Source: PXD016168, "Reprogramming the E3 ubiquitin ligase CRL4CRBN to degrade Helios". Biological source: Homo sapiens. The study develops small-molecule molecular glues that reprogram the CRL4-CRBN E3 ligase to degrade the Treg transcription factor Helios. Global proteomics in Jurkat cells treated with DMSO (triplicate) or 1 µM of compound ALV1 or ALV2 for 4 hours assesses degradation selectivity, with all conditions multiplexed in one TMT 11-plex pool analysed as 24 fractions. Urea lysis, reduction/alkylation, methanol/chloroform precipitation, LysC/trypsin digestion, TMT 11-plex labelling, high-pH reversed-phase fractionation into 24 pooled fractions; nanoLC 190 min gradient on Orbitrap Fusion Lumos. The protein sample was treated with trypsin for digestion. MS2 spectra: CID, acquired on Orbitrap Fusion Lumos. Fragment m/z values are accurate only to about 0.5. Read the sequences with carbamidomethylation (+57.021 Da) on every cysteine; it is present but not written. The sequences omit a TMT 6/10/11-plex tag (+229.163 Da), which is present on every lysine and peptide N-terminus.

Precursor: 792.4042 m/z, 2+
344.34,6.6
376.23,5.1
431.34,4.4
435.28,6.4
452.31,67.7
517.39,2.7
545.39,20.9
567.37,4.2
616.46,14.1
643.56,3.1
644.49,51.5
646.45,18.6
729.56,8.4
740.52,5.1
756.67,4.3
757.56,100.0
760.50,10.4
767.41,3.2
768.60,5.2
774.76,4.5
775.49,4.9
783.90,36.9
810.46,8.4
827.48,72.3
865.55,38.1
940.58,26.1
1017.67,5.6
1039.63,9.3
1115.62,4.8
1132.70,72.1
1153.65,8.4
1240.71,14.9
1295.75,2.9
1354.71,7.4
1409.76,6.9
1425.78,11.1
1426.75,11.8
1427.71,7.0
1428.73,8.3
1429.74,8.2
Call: NSNVIPYDYNR 99%
Calculated mass: 1582.7943 Da
Backbone bonds with an ion: 9 of 10
Taxon: Homo sapiens
Neutral mass: 1582.794 Da
Explained peaks:
* 344.34 = b1
* 431.34 = b2
* 435.28 = y3-17
* 452.31 = y3
* 517.39 = a3
* 545.39 = b3
* 567.37 = y4
* 616.46 = a4
* 644.49 = b4
* 729.56 = a5
* 740.52 = b5-17
* 757.56 = b5
* 783.90 = prec-18^2
* 810.46 = y6-17
* 827.48 = y6
* 940.58 = y7
* 1017.67 = b7
* 1039.63 = y8
* 1115.62 = b8-17
* 1132.70 = b8
* 1153.65 = y9
* 1240.71 = y10
* 1295.75 = b9
* 1409.76 = b10